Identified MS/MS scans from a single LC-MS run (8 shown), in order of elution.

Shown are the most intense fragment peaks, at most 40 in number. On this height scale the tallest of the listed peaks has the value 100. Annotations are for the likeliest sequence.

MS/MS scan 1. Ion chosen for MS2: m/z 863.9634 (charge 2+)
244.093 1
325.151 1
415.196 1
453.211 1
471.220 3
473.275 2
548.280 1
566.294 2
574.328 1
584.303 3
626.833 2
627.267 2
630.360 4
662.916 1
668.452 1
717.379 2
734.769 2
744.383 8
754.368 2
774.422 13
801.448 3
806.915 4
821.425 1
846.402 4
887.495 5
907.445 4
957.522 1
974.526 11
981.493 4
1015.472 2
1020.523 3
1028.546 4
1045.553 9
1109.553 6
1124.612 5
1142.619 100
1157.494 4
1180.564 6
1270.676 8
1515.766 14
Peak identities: 630.36 y6, 717.38 y7, 774.42 y8, 887.50 y9, 974.53 y10, 1045.55 y11, 1142.62 y12, 1270.68 y13, 1515.77 y16, 806.92 y17²⁺, 584.30 b6, 1028.55 y11-NH3, 1124.61 y12-H2O, 626.83 y13-H2O²⁺, 566.29 b6-H2O, 821.43 b9-H2O, 471.22 int(PSGTQ)
Peptide call: LPSGTQPASLGSPLASSR selected as M+1
Estimated confidence: 99%
Modifications: none | Elemental formula: C73H124N22O26 | Calculated mass: 1724.9057 Da | Bonds covered: 10 of 17 | Order taken from the database: S3-T5, P13-R18

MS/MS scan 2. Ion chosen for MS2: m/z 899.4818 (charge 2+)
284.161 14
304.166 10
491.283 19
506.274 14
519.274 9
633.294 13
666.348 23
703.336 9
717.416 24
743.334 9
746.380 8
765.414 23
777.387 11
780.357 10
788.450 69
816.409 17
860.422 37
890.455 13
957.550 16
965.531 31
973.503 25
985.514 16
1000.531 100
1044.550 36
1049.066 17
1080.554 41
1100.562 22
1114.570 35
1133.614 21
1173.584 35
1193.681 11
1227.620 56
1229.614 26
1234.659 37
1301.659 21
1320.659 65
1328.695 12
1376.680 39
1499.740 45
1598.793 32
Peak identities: 519.27 y4, 666.35 y5, 765.41 y6, 965.53 y8, 1080.55 y9, 1227.62 y10, 1328.70 y11, 1499.74 y13, 1598.79 y14, 1114.57 b11-NH3, 1376.68 b13-NH3, 890.46 precursor-NH3²⁺
Peptide call: VVVGNTFDSIVFDKEK selected as M+1
Estimated confidence: 99%
Modifications: none | Elemental formula: C82H129N19O26 | Calculated mass: 1795.9356 Da | Bonds covered: 9 of 15 | Order taken from the database: G4-N5, S9-I10, D13-K16

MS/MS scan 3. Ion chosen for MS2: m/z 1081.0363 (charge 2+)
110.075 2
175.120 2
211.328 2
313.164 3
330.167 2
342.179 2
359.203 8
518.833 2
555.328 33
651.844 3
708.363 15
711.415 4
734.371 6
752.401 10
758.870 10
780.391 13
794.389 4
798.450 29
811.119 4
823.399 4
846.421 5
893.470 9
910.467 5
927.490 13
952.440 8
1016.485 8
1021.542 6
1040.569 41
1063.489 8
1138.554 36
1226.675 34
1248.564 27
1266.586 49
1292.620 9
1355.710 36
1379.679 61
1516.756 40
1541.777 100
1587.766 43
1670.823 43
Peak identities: 175.12 y1, 708.36 y5, 823.40 y6, 952.44 y7, 1138.55 y9, 1266.59 y10, 1379.68 y11, 1516.76 y12, 758.87 y12²⁺, 1587.77 y13, 794.39 y13²⁺, 330.17 b3, 780.39 b7, 893.47 b8, 1021.54 b9, 1248.56 y10-H2O, 752.40 a7
Peptide call: LTDLEAHIQSVEDQEYLR selected as M+2
Estimated confidence: 99%
Modifications: none | Elemental formula: C93H147N25O34 | Calculated mass: 2158.0542 Da | Bonds covered: 10 of 17 | From protein: ATPase, putative (BN1205_079010, A0A125YQA3) | Residues: 225-242 | Order taken from the database: L1-D3, L4-E5, S10-V11, Q14-L17

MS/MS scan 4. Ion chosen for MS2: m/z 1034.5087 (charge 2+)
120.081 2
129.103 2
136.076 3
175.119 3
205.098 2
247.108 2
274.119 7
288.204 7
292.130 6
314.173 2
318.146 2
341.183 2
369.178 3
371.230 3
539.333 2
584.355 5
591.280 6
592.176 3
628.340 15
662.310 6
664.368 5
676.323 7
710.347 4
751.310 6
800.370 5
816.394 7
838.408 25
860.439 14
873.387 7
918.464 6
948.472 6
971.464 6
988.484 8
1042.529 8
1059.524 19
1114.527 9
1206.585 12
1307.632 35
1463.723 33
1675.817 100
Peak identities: 175.12 y1, 288.20 y2, 628.34 y5, 860.44 y7, 988.48 y8, 1059.52 y9, 1307.63 y11, 1463.72 y13, 1675.82 y15, 838.41 y15²⁺, 205.10 b2, 292.13 b3, 1206.59 b12, 971.46 y8-NH3, 274.12 b3-H2O, 369.18 int(VPN[Deamidated]G), 120.08 imm. F
Peptide call: GFSVPN[Deamidated]GVTFAQMTPQDLR selected as M+2
Estimated confidence: 90%
Modifications: deamidation on N6 | Elemental formula: C91H140N24O29S | Calculated mass: 2064.9939 Da | Bonds covered: 11 of 18 | From protein: RanBP2-type domain-containing protein (BN1205_036280, B6KGD3) | Residues: 280-298 | Order taken from the database: G1-F2, P5-N6, G7-V8, T9-F10, M13-T14, P15-D17

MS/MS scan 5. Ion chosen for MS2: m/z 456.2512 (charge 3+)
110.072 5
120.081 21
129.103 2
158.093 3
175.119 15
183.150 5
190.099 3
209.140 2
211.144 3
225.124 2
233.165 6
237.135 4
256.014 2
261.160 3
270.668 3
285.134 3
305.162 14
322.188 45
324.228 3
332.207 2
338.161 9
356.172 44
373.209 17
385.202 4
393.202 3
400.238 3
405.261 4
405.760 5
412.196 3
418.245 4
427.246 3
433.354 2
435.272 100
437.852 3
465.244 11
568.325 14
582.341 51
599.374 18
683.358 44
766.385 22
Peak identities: 175.12 y1, 322.19 y2, 435.27 y3, 582.34 y4, 356.17 b3, 568.33 b5, 683.36 b6, 158.09 y1-NH3, 305.16 y2-NH3, 418.25 y3-NH3, 338.16 b3-H2O, 766.39 b7-H2O, 209.14 int(HV-CO), 233.17 int(FI-CO), 237.14 int(HV), 261.16 int(FI), 285.13 int(FH), 465.24 int(HVLD), 110.07 imm. H, 120.08 imm. F
Peptide call: AFHVLDTFIFR selected as M+1
Estimated confidence: 99%
Modifications: none | Elemental formula: C67H96N16O15 | Calculated mass: 1364.7241 Da | Bonds covered: 7 of 10 | From protein: UDP-galactose transporter family protein (BN1205_057930, B9QJ78) | Residues: 137-147 | Order taken from the database: A1-H3, V4-L5

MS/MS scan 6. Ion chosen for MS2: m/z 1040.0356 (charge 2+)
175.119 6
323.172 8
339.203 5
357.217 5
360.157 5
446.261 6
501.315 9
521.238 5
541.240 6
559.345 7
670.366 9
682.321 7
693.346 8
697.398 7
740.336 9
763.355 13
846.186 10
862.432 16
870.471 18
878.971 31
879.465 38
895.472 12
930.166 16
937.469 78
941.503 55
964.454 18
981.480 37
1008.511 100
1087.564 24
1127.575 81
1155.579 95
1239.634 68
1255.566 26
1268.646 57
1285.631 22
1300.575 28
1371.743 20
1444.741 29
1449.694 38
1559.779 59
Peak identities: 446.26 y4, 559.35 y5, 870.47 y8, 941.50 y9, 1127.58 y10, 1444.74 y13, 1559.78 y14, 357.22 b4, 339.20 b4-H2O
Peptide call: LAATYN[Deamidated]GFLWASSHLGEIK
Estimated confidence: 90%
Modifications: deamidation on N6 | Elemental formula: C97H143N23O28 | Calculated mass: 2078.0473 Da | Bonds covered: 8 of 18 | Order taken from the database: L1-T4, G7-L9, S12-H14, G16-K19

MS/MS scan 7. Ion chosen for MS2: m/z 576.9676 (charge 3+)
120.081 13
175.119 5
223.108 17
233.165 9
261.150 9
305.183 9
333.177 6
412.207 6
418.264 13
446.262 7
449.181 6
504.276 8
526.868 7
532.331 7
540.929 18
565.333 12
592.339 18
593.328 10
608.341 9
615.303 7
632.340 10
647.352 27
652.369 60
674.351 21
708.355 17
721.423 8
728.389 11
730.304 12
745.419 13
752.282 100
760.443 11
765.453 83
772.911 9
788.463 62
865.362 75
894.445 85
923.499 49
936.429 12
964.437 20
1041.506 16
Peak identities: 305.18 y3, 418.26 y4, 565.33 y5, 652.37 y6, 765.45 y7, 772.91 y15²⁺, 752.28 b8, 865.36 b9, 964.44 b10, 120.08 imm. F
Peptide call: SPAQSSGDLVLSFLGTK + a sodium ion in place of a proton (+21.982 Da) (site open)
Estimated confidence: 90%
From protein: FUSE-binding protein 2 / KH-type splicing regulatory protein (BN1205_037620, B6KT44) | Residues: 644-660

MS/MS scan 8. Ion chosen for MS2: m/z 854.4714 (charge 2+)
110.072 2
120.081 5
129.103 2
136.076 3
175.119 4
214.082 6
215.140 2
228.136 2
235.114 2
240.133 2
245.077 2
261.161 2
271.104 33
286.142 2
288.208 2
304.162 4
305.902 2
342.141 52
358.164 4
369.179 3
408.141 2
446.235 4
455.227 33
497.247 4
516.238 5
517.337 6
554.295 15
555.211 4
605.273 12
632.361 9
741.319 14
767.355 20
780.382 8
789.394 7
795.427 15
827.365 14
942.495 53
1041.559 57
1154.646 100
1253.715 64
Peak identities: 517.34 y4, 632.36 y5, 795.43 y6, 942.50 y7, 1041.56 y8, 1154.65 y9, 1253.72 y10, 214.08 b3, 271.10 b4, 342.14 b5, 455.23 b6, 554.30 b7, 129.10 y1-H2O, 245.08 int(DE), 358.16 int(DEL), 408.14 int(YDE), 555.21 int(FYDE), 120.08 imm. F, 136.08 imm. Y
Peptide call: [Formyl]-GAGGALVLVFYDELKK
Estimated confidence: 90%
Modifications: formylation on the N-terminus | Elemental formula: C80H126N18O23 | Calculated mass: 1706.9243 Da | Bonds covered: 10 of 15 | From protein: ADP/ATP translocase (BN1205_001930, B9PRA8) | Residues: 300-315 | Order taken from the database: G1-G3, E13-K16

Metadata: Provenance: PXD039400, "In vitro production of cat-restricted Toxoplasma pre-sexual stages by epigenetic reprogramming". Species listed for the study: Homo sapiens and Toxoplasma gondii RH. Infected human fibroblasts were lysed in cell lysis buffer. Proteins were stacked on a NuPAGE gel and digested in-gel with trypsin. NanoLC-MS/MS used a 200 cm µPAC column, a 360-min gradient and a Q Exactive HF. Recorded for this sample: strain: RH AP2XII-1 mAID / AP2XI-2 mAID; material: infected human foreskin fibroblast cells; genotype: AP2XII-1 and AP2XI-2 conditional double knockdown (auxin-inducible degron); treatment: indole-3-acetic acid (AP2 depletion); time: 48 h; medium: DMEM with 10% fetal bovine serum. The protein sample was treated with trypsin for digestion. Instrument | Q Exactive HF.